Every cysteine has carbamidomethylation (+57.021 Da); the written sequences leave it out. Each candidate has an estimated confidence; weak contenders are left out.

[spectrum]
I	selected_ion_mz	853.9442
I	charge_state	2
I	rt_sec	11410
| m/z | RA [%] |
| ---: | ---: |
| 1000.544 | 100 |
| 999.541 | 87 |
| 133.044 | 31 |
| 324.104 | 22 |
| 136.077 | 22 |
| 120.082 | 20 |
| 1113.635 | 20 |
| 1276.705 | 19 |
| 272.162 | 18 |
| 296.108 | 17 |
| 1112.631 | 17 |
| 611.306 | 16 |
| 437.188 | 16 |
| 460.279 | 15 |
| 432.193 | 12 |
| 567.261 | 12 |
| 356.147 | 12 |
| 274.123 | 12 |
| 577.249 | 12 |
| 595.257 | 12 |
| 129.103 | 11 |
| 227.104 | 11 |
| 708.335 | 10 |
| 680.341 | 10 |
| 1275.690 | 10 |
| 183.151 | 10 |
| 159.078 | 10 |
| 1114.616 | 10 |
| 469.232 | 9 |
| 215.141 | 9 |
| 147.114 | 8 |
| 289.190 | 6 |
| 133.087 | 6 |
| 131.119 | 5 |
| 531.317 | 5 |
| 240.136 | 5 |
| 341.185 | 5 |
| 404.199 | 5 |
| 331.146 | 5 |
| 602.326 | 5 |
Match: TGLCYLPEELAALQ(deam)K
Confidence: 99%
Theoretical neutral mass: 1705.8597 Da | Protein: Protein flightless-1 homolog (FLII, Q13045) | Residues: 43-57 | Residues whose order the peaks leave open: T1-G2, P7-L10, A12-Q14
Annotated peaks: y9 M+1 = 1000.544, y9 = 999.541, imm. C(cam) = 133.044, imm. Y = 136.077, y10 M+1 = 1113.635, b3 = 272.162, y10 = 1112.631, internal PEELAA = 611.306, internal LCY = 437.188, y4 = 460.279, b4 = 432.193, a5 = 567.261, internal PEE = 356.147, b5-H2O = 577.249, b5 = 595.257, y1-H2O = 129.103, b6 = 708.335, y11 = 1275.690, b2 = 159.078, internal LPEE = 469.232, y1 = 147.114, y5 = 531.317, a4 = 404.199, internal GLC = 331.146

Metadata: The sample was taken from Homo sapiens. Sample details: method: Q Exactive, LC-MS/MS. Proteins were subjected to digestion with trypsin. Fragmentation type: HCD.